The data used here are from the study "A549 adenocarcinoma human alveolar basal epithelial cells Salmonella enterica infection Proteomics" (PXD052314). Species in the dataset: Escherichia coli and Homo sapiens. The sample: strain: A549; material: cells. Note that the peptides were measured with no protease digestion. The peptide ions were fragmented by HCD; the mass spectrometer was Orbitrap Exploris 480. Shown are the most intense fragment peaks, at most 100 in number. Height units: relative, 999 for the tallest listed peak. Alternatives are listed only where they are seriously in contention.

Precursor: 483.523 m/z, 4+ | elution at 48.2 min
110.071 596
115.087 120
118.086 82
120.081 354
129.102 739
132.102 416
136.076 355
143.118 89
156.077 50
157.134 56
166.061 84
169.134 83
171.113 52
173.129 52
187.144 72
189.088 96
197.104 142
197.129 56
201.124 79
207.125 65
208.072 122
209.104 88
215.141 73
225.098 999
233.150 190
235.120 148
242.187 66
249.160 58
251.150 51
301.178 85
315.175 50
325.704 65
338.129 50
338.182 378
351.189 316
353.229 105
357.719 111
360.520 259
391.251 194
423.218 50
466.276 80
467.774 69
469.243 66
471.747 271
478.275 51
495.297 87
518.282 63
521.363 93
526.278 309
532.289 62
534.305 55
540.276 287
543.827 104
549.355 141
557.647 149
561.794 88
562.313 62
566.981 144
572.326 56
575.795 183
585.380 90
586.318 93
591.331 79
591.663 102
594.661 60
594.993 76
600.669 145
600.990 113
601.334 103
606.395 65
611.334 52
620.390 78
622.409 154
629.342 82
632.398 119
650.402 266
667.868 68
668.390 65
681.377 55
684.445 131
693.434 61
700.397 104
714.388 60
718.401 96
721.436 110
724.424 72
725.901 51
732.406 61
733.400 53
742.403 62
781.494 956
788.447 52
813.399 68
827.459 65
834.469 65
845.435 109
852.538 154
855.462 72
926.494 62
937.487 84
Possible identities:
1. SHIKYICPHAPVRPVTL | 99%
Modifications: none
Intensity explained: 58%
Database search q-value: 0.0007
Protein match: Acyl-protein thioesterase 1 (LYPLA1, O75608)
Protein positions: 47-63
Species: Homo sapiens
Residues the ladder does not order: S1-H2, I6-C7, R13-V15
Marked peaks: 110.071: H immonium, 132.102: y1, 136.076: Y immonium, 169.134: int(PV-CO), 173.129: int(VT-CO), 197.104: a2, 197.129: int(PV), 201.124: int(VT), 207.125: int(PH-CO), 209.104: int(HA), 215.141: y2-H2O, 225.098: b2, 233.150: y2, 235.120: int(PH), 242.187: int(IK), 251.150: int(HI), 315.175: b5^2, 338.129: int(CPH), 338.182: b3, 353.229: int(PVR), 360.520: b9^3, 391.251: y7^2, 423.218: b7^2, 466.276: b4, 471.747: b8^2, 495.297: y9^2, 540.276: b9^2, 543.827: y10^2, 549.355: int(PVRPV), 566.981: b15^3, 575.795: b10^2, 585.380: y5, 586.318: y11-H2O^2, 600.669: b16^3, 611.334: b5-H2O, 629.342: b5, 650.402: int(PVRPVT), 684.445: y6, 724.424: b6-H2O, 733.400: y13^2, 781.494: y7, 788.447: y14-H2O^2, 845.435: b7, 852.538: y8